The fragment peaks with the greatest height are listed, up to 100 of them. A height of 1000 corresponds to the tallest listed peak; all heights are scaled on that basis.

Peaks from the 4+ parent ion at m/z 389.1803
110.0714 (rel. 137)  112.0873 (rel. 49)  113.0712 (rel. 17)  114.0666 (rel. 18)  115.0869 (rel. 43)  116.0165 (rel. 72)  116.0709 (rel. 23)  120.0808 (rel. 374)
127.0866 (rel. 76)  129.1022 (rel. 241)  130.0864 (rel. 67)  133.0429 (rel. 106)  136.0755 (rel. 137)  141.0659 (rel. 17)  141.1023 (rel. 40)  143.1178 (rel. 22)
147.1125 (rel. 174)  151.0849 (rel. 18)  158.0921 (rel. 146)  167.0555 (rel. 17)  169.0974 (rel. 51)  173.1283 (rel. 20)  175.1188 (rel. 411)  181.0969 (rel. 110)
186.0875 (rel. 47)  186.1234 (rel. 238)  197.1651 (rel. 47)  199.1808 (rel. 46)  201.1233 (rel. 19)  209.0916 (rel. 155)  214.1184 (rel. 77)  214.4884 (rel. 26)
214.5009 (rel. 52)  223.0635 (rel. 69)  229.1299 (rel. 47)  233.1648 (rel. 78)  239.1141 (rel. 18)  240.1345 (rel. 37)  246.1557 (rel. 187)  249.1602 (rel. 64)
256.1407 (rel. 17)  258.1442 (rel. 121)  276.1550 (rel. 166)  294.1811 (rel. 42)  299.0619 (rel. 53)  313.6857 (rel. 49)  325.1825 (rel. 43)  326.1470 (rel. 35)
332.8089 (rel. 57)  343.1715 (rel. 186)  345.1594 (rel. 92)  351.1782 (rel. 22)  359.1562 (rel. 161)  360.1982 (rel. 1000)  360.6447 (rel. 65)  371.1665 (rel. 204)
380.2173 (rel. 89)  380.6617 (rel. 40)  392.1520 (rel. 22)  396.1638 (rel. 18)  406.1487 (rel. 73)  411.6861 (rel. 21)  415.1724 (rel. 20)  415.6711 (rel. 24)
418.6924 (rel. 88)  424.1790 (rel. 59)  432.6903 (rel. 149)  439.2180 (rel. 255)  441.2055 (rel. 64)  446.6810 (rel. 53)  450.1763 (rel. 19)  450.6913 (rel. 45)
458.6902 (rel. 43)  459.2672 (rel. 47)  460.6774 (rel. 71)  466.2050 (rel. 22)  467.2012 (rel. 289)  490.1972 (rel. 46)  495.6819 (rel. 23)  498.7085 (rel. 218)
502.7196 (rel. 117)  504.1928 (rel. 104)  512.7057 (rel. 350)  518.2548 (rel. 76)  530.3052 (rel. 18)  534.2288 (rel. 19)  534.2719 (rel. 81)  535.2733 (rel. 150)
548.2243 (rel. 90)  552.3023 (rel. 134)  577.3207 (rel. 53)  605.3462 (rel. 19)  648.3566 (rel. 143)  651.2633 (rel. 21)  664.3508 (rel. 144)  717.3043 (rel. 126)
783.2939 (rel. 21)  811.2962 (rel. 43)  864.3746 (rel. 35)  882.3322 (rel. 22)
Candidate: NVHDNHFC[+57.0215]AVNAR (firm, 99%)
Formula: C64H96N24O20S | Mass error: -2.1 ppm | Intensity explained: 44% | Measured neutral mass: 1552.692 Da | Residues whose order the peaks leave open: N1-V2, N5-H6
Peaks accounted for: 110.07 (Imm-H), 112.09 (Imm-R-NH3), 120.08 (Imm-F), 133.04 (Imm-C(cam)), 158.09 (y1-NH3+), 175.12 (y1+), 186.09 (int(NA)), 186.12 (a2+), 214.12 (b2+), 229.13 (y2-NH3+), 246.16 (y2+), 343.17 (y3-NH3+), 351.18 (b3+), 359.16 (b6++), 360.20 (y3+), 424.18 (b7-NH3++), 432.69 (b7++), 459.27 (y4+), 466.21 (b4+), 504.19 (b8-NH3++), 512.71 (b8++), 530.31 (y5+), 548.22 (b9++), 717.30 (b6+), 864.37 (b7+)

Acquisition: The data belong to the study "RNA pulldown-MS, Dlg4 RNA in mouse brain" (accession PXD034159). Origin (species): Mus musculus. Experimental condition: material: brain lysate; extract: RNA pulldown eluate (biotin elution). Protein digestion was performed with trypsin. Tandem mass spectra were obtained on Q Exactive HF.